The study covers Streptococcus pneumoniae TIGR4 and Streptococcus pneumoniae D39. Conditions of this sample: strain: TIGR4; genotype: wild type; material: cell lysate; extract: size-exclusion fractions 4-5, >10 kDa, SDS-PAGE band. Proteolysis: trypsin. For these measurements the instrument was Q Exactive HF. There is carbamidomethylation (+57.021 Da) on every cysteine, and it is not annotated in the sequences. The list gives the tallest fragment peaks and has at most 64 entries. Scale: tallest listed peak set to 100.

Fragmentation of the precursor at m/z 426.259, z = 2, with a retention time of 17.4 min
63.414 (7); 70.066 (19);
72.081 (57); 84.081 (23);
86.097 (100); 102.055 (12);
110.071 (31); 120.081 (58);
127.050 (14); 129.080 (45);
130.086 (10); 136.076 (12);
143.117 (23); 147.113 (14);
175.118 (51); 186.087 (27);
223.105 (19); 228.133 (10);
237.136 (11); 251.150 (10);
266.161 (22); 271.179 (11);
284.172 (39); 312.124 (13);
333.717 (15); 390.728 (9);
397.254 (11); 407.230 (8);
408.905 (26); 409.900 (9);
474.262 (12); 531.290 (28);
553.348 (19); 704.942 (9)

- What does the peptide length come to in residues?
  A total of 9 residues.

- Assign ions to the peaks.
  147.11 is y1 +K; 284.17 is y2 +H; 397.25 is y3 +I; 553.35 is y5 +GV; 333.72 is y6++ +L; 186.09 is b3 +AGG; 130.09 is y1-NH3; 266.16 is y2-H2O; 228.13 is int. GGL; 251.15 is int. IH; 72.08 is imm. V; 84.08 is imm. K-NH3; 86.10 is imm. L/I; 110.07 is imm. H

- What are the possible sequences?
  AGGLGVIHK (very strong, 99%)

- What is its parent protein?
  Inosine-5'-monophosphate dehydrogenase (guaB, A0A0H2ZNT2, Streptococcus pneumoniae), residues 68 to 76.

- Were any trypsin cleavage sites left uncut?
  Missed cleavages: none.

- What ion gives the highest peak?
  For m/z 86.097, the assignment is imm. L/I: the immonium ion of leucine or isoleucine.

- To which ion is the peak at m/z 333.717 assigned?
  m/z 333.717 is labelled y6++, which refers to the last 6 residues (LGVIHK), charge 2+.